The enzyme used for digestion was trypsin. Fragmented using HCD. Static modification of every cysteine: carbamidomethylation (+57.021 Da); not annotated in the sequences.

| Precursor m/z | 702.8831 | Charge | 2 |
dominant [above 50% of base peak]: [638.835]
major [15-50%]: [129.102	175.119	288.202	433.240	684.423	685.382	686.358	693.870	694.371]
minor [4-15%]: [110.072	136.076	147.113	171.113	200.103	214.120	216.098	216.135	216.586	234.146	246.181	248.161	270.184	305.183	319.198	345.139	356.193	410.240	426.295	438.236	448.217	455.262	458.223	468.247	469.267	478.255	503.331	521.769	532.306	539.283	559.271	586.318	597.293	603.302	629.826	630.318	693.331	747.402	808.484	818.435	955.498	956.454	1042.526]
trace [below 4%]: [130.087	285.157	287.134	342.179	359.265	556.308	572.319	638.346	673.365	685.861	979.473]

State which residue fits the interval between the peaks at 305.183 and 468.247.
The match is tyrosine (Y): gap 163.064, residue mass 163.063.

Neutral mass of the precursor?
Computed: 1403.752 Da. Method: (m/z − 1.00728) × 2.

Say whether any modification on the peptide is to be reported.
No, none to report.

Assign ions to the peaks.
147.113 y1
234.146 y2
305.183 y3
468.247 y4
597.293 y5
979.473 y9
426.295 b3
808.484 b7
469.267 b8++
586.318 b10++
629.826 b11++
129.102 y1-H2O
130.087 y1-NH3
216.135 y2-H2O
694.371 parent-NH3++
136.076 imm. Y

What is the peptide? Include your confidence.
{"LRRPVGEEYASK": "confident"}

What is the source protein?
Haloacid dehalogenase-like hydrolase domain-containing protein 3 (Hdhd3, Q9CYW4), residues 21 to 32.